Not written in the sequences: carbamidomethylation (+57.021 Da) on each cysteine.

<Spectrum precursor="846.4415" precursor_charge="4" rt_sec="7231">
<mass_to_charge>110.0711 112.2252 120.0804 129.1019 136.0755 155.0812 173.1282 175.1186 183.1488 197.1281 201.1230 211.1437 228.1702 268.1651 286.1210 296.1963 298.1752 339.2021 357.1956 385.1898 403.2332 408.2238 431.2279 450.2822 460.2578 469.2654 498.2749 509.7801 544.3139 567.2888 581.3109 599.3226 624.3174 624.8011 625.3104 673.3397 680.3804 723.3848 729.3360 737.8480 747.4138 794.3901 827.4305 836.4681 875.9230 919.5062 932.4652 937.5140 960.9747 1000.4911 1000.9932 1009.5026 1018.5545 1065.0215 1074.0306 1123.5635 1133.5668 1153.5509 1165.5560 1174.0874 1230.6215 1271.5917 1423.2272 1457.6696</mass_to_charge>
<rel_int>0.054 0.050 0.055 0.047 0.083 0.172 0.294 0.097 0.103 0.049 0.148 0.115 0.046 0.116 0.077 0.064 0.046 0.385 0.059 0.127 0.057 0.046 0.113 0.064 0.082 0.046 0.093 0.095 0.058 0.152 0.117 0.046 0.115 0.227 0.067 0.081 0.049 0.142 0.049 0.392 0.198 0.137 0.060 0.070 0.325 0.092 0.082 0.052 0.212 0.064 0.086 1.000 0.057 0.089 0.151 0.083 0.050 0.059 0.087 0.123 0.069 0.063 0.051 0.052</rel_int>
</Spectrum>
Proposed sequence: SLPLQPGMVITVEPGIYIPEDDRDAPEKFR
Confidence in the match: confident, 99%
Modified residues: none; Formula: C152H240N38O47S; Calculated mass: 3381.7279 Da; Explained intensity: 81%; From protein: Xaa-Pro aminopeptidase 3 (Xpnpep3, B7ZMP1); Neutral mass: 3381.737 Da; Order taken from the database: S1-L2, L4-V9, P19-E20, R23-D24, A25-E27, K28-F29
Assigned peaks:
- Imm-F, 120.0804
- Imm-Y, 136.0755
- int PG, 155.0812
- a2+, 173.1282
- y1+, 175.1186
- int LP-CO, 183.1488
- b2+, 201.1230
- int LP, 211.1437
- int PGI, 268.1651
- int PGM, 286.1210
- b3+, 298.1752
- int PLQ, 339.2021
- int PGMV, 385.1898
- int PGIY, 431.2279
- y3+, 450.2822
- int PGMVI, 498.2749
- y8++, 509.7801
- int PGIYI, 544.3139
- y9++, 567.2888
- int PGMVIT, 599.3226
- int PLQPGM, 624.3174
- y10++, 624.8011
- y17+++, 673.3397
- y12-NH3++, 729.3360
- y12++, 737.8480
- y6+, 747.4138
- y13++, 794.3901
- y14++, 875.9230
- y15++, 932.4652
- y16++, 960.9747
- y17-H2O++, 1000.4911
- y17-NH3++, 1000.9932
- y17++, 1009.5026
- y18-H2O++, 1065.0215
- y18++, 1074.0306
- y19++, 1123.5635
- y9+, 1133.5668
- y20-NH3++, 1165.5560
- y20++, 1174.0874
- y21++, 1230.6215
- y12-NH3+, 1457.6696

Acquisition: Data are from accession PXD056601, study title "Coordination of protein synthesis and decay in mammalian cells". The analysed material came from Mus musculus. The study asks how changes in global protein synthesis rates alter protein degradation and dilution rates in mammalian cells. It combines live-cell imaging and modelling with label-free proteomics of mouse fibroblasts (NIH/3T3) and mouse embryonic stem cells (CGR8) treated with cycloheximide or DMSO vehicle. Digestion was done with trypsin. Instrument = Orbitrap Exploris 480; fragmentation = HCD.